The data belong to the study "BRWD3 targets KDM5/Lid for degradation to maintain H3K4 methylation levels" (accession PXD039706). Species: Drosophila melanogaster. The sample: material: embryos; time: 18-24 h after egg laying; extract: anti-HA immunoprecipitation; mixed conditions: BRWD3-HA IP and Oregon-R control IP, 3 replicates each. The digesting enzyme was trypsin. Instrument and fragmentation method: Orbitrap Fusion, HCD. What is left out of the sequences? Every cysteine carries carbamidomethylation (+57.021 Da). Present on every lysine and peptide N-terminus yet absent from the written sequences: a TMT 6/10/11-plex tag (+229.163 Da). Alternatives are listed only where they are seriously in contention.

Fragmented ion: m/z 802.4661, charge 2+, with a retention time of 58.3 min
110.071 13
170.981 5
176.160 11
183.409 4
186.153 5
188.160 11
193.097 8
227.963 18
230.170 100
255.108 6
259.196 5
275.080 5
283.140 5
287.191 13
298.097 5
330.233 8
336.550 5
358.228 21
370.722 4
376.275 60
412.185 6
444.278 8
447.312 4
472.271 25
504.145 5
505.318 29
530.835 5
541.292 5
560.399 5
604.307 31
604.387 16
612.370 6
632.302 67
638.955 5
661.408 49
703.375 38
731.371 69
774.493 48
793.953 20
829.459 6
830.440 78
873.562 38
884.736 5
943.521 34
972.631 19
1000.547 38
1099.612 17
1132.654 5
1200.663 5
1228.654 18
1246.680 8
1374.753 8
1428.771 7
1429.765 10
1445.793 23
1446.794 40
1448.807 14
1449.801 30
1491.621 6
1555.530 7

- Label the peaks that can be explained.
  230.170: whole tag
259.196: a1
275.080: internal-NC
287.191: b1
330.233: a2
358.228: b2
376.275: y1
444.278: a3
472.271: b3
505.318: y2
604.307: a4
604.387: y3
632.302: b4
661.408: y4
703.375: a5
731.371: b5
774.493: y5
793.953: parent-17^2
830.440: b6
873.562: y6
943.521: b7
972.631: y7
1000.547: b8
1099.612: b9
1132.654: y8
1200.663: a10
1228.654: b10

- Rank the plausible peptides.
  GANCVVLGVEK
Certainty: 0.99

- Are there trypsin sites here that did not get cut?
  Missed sites: 0.

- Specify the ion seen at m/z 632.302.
  It is b4 at m/z 632.302: the first 4 residues (GANC), charge 1+.

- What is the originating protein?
  Proteasome subunit alpha type-7-1 (Prosalpha4, P22769), residues 39 to 49 (other genes whose proteins hold it: 1).

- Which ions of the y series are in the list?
  y1, y2, y3, y4, y5, y6, y7 and y8.